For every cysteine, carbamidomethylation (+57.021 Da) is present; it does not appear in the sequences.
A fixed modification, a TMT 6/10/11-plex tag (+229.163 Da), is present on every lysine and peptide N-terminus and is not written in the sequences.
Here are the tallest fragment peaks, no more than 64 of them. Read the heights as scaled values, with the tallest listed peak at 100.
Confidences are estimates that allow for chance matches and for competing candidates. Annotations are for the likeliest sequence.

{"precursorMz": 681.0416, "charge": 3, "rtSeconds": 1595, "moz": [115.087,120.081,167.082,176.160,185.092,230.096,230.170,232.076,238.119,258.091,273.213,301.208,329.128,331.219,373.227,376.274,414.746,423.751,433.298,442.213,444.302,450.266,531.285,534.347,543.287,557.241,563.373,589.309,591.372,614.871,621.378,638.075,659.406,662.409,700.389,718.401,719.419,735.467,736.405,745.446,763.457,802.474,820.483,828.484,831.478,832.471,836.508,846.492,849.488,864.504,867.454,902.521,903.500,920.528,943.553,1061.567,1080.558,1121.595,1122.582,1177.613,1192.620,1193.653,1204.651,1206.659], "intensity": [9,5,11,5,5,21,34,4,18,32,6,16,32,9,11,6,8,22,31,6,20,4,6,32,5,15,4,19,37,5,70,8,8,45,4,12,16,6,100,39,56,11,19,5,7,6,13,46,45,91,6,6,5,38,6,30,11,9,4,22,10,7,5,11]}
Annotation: no assignments
Best candidate: not identified
Neutral mass: 2040.103 Da

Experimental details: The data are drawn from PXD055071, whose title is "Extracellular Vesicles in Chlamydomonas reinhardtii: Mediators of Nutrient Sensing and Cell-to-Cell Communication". The sample was prepared from Chlamydomonas reinhardtii. Experimental condition: material: extracellular vesicles from culture medium. Proteins were subjected to digestion with trypsin. MS/MS on Orbitrap Fusion, fragmentation by HCD.